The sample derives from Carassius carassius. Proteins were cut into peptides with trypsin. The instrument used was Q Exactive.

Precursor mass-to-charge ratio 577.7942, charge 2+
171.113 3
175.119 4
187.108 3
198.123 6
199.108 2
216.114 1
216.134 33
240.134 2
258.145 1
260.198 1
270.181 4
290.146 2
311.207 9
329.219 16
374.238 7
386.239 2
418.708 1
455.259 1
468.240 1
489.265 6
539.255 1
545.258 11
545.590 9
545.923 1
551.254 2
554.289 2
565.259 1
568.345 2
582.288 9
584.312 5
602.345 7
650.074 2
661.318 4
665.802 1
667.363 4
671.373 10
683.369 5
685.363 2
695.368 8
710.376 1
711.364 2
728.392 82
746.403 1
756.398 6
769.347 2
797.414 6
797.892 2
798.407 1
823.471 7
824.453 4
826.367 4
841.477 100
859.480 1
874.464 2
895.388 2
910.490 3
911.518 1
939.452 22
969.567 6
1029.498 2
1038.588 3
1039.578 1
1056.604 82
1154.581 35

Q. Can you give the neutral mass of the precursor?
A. 1153.574 Da, found by subtracting 1.00728 from the m/z and multiplying the difference by 2.

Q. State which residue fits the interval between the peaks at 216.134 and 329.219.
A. The gap comes to 113.085. The residue that fits is leucine or isoleucine (L/I), residue mass 113.084.

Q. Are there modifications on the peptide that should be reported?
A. Yes (phosphorylation on S5).

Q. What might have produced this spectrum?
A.
1. SKIGS[+79.9663]IDNIK [confident]

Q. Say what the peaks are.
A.
internal-IG	171.113
b2-H2O	198.123
b2-NH3	199.108
b2	216.134
y2	260.198
b3-H2O	311.207
b3	329.219
y3	374.238
b4	386.239
b5-H3PO4	455.259
y4	489.265
b6-H3PO4	568.345
y5	602.345
y6-H3PO4	671.373
b7-H3PO4	683.369
y7-H3PO4	728.392
y6	769.347
b8-H3PO4	797.414
y7	826.367
y8-H3PO4	841.477
b8	895.388
b9-H3PO4	910.490
y8	939.452
y9-H3PO4	969.567
prec	1154.581

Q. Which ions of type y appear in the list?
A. y2, y3, y4, y5, y6, y7 and y8.